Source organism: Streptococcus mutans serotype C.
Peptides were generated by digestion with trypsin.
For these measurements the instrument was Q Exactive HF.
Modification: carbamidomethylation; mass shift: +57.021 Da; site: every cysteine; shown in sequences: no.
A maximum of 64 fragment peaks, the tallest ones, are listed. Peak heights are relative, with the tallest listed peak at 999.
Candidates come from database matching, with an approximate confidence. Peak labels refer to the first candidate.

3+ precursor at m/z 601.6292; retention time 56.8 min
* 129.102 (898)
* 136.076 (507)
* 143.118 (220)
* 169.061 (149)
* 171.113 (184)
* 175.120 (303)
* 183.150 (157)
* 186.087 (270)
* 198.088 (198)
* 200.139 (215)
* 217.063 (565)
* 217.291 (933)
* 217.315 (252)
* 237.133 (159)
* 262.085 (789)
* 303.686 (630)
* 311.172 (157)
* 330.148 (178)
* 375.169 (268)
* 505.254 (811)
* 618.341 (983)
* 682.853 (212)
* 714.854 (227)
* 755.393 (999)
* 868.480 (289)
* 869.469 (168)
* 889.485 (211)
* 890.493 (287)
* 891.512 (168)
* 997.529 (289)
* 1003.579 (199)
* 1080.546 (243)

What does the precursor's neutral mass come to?
Neutral mass: 1801.866 Da; formula: (m/z − 1.00728) × 3.

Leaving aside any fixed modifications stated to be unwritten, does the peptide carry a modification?
Yes. Modification list: oxidation on M1 and oxidation on M7.

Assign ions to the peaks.
175.120 = y1 +R, 505.254 = y5, 618.341 = y6 +L, 755.393 = y7 +H, 868.480 = y8 +L, 997.529 = y9 +E, 714.854 = y13^2, 262.085 = b2 +M[Oxidation]N, 375.169 = b3 +I, 682.853 = y13-CH4SO^2, 198.088 = b2-CH4SO, 311.172 = b3-CH4SO, 143.118 = int. IG-CO, 171.113 = int. IG, 186.087 = int. GQ

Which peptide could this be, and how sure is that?
- M[Oxidation]NIGQVM[Oxidation]ELHLGMAAR (prob. 0.99)

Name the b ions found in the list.
b2 and b3.

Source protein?
DNA-directed RNA polymerase subunit beta (rpoB, Q8DS46), residues 962 to 977.

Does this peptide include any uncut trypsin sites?
No.

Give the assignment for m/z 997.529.
The peak at m/z 997.529 belongs to y9, i.e. the last 9 residues (ELHLGMAAR), charge 1+.